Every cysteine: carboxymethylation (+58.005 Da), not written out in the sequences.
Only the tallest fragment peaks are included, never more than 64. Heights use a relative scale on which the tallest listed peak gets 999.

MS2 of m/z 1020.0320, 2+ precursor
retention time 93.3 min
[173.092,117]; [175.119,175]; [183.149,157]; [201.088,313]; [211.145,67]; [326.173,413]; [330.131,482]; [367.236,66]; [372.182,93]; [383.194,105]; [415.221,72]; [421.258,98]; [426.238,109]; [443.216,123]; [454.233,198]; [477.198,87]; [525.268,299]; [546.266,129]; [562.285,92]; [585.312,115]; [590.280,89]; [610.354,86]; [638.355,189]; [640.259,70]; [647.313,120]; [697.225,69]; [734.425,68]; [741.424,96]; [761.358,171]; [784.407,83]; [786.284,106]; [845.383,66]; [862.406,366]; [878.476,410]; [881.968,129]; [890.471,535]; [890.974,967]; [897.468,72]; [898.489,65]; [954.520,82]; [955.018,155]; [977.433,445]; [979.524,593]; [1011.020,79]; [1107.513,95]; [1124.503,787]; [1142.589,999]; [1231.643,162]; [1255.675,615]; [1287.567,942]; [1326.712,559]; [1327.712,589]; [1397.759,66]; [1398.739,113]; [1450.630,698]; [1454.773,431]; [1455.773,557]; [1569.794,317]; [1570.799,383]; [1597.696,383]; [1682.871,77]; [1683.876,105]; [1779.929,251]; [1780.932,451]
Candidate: MKPLDGAALYTGSALEFVR
Reliability: 99%
Chemical formula: C92H147N23O27S
Calculated mass: 2038.0557 Da
Error: -3.1 ppm
Matched intensity: 58%
Bonds covered: 14 of 18
Neutral mass: 2038.049 Da
Residues whose order the peaks leave open: G12-S13, A14-E16, F17-V18
Peak identities: 175.119 = y1 | 421.258 = y3 | 734.425 = y6 | 878.476 = y8 | 979.524 = y9 | 1142.589 = y10 | 1255.675 = y11 | 1326.712 = y12 | 1397.759 = y13 | 1454.773 = y14 | 1569.794 = y15 | 1682.871 = y16 | 1779.929 = y17 | 890.471 = y17^2 | 954.520 = y18^2 | 585.312 = b5 | 784.407 = b8 | 881.968 = y17-17^2 | 326.173 = PLD internal | 383.194 = PLDG internal | 454.233 = PLDGA internal | 525.268 = PLDGAA internal | 890.974 = y17^2 13C | 955.018 = y18^2 13C | 1327.712 = y12 13C | 1455.773 = y14 13C | 1570.799 = y15 13C | 1683.876 = y16 13C | 1780.932 = y17 13C

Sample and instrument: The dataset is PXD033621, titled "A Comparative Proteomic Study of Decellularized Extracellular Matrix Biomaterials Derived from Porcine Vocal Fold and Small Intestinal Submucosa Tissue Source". The sample originates from Sus scrofa. Sample conditions: material: vocal fold; treatment: decellularized. The digesting enzyme was trypsin. Source instrument: Orbitrap Fusion.